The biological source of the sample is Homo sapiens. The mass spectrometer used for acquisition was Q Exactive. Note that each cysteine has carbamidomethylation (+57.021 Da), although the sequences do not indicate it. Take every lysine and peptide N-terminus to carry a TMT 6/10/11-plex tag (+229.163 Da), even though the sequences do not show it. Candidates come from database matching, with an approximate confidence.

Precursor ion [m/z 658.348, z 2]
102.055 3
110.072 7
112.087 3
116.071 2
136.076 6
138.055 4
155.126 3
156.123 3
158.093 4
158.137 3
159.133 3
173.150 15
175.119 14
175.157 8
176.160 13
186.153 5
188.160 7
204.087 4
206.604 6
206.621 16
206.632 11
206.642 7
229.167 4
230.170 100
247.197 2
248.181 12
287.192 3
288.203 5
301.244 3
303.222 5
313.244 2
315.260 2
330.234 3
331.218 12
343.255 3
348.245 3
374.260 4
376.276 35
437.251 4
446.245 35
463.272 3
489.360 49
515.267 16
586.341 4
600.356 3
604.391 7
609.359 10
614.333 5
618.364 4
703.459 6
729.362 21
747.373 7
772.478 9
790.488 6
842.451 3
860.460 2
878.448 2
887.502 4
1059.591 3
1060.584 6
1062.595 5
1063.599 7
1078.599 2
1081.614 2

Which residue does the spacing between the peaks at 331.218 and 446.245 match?
Observed difference: 115.027. Matching residue: aspartate (D). Residue mass: 115.027.

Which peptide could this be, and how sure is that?
TDS[+79.9663]VDLK 0.99

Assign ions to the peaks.
* 376.276 = y1+ +K
* 489.360 = y2+ +L
* 604.391 = y3+ +D
* 703.459 = y4+ +V
* 331.218 = b1+ +T
* 446.245 = b2+ +D
* 772.478 = y5-H3PO4+
* 887.502 = y6-H3PO4+
* 515.267 = b3-H3PO4+
* 614.333 = b4-H3PO4+
* 729.362 = b5-H3PO4+
* 842.451 = b6-H3PO4+
* 303.222 = a1+
* 609.359 = precursor-H3PO4++
* 230.170 = tag ion

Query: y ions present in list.
y1, y2, y3 and y4.

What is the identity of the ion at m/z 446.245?
The annotation at m/z 446.245 is b2+, which stands for the first 2 residues (TD), charge 1+.

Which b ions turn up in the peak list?
b1 and b2.

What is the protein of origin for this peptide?
GRB2-associated and regulator of MAPK protein 1 (GAREM1, Q9H706), residues 603 to 609.